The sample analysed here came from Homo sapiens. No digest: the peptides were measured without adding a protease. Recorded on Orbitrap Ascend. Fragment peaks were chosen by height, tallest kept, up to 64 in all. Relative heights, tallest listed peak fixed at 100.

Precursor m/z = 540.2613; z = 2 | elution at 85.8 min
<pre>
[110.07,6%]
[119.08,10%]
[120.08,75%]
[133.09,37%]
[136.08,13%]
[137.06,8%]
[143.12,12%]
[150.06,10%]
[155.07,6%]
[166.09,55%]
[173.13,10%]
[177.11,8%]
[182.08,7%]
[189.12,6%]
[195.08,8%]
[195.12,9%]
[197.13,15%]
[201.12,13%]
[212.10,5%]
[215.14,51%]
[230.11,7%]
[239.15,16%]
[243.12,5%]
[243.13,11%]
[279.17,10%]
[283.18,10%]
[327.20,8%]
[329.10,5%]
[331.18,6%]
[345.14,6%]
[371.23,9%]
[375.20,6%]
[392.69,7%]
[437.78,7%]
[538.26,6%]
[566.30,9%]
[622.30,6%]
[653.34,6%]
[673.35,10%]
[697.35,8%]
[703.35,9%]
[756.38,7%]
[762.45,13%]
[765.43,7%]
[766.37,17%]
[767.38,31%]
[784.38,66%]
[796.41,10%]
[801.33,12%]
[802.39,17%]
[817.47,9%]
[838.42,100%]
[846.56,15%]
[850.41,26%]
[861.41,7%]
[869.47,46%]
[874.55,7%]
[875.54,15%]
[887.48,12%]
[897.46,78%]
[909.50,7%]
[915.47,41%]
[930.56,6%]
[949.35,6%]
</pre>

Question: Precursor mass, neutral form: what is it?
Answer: Evaluating 2 × (m/z − 1.00728) gives 1078.508 Da.

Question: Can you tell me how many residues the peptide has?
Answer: It contains 9 residues.

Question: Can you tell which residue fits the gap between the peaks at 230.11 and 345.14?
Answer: Spacing 115.03 -> aspartate (D), residue mass 115.03.

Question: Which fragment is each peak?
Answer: 166.09 [y1], 622.30 [y5], 850.41 [y7], 230.11 [b2], 345.14 [b3], 767.38 [b7], 212.10 [b2-H2O], 110.07 [imm H], 120.08 [imm F]

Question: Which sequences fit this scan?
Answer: TQDITAHFF
Assignment confidence: highly likely
Other candidates: none found

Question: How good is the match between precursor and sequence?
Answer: From the calculated m/z, 540.2615, an error of -0.3 ppm follows.